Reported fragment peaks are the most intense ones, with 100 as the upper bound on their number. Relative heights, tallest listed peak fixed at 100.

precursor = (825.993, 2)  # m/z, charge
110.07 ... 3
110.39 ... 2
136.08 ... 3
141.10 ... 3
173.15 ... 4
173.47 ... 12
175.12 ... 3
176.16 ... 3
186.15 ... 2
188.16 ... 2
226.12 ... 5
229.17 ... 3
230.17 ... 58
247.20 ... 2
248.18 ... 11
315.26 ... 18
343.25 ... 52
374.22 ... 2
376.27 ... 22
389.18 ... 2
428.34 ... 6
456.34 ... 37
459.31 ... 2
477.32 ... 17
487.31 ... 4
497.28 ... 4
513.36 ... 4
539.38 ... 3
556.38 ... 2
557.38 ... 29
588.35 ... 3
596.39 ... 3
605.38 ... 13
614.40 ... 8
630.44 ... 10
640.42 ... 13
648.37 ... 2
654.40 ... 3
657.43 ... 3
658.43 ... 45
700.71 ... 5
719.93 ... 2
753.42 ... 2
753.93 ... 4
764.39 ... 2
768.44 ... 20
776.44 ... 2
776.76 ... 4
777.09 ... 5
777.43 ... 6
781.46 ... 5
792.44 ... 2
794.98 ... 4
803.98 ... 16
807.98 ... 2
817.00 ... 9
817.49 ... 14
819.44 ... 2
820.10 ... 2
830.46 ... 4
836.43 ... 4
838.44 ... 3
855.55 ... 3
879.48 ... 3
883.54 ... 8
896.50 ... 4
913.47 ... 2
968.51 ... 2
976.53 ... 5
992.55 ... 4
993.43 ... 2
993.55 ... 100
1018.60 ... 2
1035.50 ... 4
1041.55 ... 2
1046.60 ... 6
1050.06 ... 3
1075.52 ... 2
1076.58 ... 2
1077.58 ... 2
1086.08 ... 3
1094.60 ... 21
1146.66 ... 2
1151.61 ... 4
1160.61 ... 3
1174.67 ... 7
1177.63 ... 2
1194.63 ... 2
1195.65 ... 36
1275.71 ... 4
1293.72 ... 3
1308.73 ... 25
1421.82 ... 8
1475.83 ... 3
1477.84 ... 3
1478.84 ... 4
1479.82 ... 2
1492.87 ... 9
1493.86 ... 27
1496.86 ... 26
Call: [+229.1629]-LITTPQYQTK[+229.1629] (99%)
Elemental formula: C70[13C]8H129N15[15N]2O21 | Calculated monoisotopic mass: 1649.9758 Da | Matched intensity: 67% | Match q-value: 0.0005 | Protein match: Hemerythrin-like domain-containing protein (CTHT_0055400, G0SC01) | Protein positions: 48-57 | Species: Chaetomium thermophilum | Measured neutral mass: 1649.971 Da | Order not fixed by the main ion series: none
Marked peaks: 376.27 is y1, 477.32 is y2, 605.38 is y3, 768.44 is y4, 896.50 is y5, 993.55 is y6, 497.28 is y6 2+, 1094.60 is y7, 1195.65 is y8, 1308.73 is y9, 343.25 is b1, 456.34 is b2, 557.38 is b3, 658.43 is b4, 883.54 is b6, 1046.60 is b7, 1174.67 is b8, 1275.71 is b9, 459.31 is y2-H2O, 588.35 is y3-NH3, 879.48 is y5-NH3, 976.53 is y6-NH3, 1076.58 is y7-H2O, 1077.58 is y7-NH3, 539.38 is b3-H2O, 640.42 is b4-H2O, 315.26 is a1, 428.34 is a2, 630.44 is a4, 855.55 is a6, 1146.66 is a8, 817.00 is prec-H2O 2+, 226.12 is internal PQ, 389.18 is internal PQY, 136.08 is imm(Y), 230.17 is cleaved tag

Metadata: The sample was taken from Thermochaetoides thermophila. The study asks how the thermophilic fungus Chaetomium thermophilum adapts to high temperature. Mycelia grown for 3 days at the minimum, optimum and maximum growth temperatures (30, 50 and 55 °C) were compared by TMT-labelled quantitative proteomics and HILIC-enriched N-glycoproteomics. The sample: strain: CGMCC 3.17990; material: mycelium; medium: CCM medium; time: 3 days growth; temperature: 30, 50 and 55 °C mixed in one TMT set; fraction: 5. The proteins had been digested by trypsin. Mass spectrometer Q Exactive Plus, fragmentation HCD.